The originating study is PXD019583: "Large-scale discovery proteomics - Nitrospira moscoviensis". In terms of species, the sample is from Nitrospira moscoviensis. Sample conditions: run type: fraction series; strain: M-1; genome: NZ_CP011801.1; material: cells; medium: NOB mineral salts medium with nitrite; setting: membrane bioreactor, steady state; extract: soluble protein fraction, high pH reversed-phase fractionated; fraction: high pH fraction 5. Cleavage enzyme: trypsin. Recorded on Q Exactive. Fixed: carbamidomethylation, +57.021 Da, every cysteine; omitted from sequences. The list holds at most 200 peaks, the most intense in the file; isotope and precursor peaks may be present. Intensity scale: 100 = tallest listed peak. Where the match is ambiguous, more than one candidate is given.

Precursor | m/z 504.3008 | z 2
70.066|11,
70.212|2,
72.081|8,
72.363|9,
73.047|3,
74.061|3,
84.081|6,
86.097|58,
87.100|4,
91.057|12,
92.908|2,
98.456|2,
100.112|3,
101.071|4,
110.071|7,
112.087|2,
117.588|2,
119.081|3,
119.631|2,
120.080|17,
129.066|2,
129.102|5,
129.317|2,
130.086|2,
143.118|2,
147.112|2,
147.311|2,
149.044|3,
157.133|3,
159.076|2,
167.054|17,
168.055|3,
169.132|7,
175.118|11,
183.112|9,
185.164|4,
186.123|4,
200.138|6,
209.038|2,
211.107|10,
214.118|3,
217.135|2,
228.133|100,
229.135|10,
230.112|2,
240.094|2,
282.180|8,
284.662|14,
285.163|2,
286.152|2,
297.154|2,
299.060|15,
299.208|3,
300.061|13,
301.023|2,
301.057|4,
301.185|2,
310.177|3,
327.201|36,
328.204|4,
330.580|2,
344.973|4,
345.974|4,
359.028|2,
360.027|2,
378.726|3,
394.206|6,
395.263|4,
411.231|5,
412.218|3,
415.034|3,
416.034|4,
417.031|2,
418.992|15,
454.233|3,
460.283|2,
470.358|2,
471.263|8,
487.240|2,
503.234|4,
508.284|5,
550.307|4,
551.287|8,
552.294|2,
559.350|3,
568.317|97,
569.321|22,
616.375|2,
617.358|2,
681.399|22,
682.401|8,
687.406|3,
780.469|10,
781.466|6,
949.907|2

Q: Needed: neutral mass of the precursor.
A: By the relation M = (m/z − 1.00728) × 2, M is 1006.587 Da.

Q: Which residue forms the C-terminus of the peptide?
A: R = arginine.

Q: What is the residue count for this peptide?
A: Length: 9 residues.

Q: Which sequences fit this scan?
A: LNVLPPAQR - 0.99

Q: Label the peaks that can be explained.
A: Imm-P at 70.07, Imm-V at 72.08, Imm-L/I at 86.10, Imm-L/I iso1 at 87.10, Imm-Q at 101.07, Imm-R-NH3 at 112.09, y1+ at 175.12, internal-NV-CO at 186.12, a2+ at 200.14, b2-NH3+ at 211.11, internal-NV at 214.12, b2+ at 228.13, b2+ iso1 at 229.14, y5++ at 284.66, y2-H2O+ at 285.16, y2-NH3+ at 286.15, internal-PAQ at 297.15, a3+ at 299.21, b3-NH3+ at 310.18, b3+ at 327.20, b3+ iso1 at 328.20, internal-PPAQ at 394.21, y4-NH3+ at 454.23, y4+ at 471.26, y5-NH3+ at 551.29, y5-NH3+ iso1 at 552.29, y5+ at 568.32, y5+ iso1 at 569.32, b6-H2O+ at 616.38, b6-NH3+ at 617.36, y6+ at 681.40, y6+ iso1 at 682.40, y7+ at 780.47, y7+ iso1 at 781.47

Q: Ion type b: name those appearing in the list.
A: b2 and b3.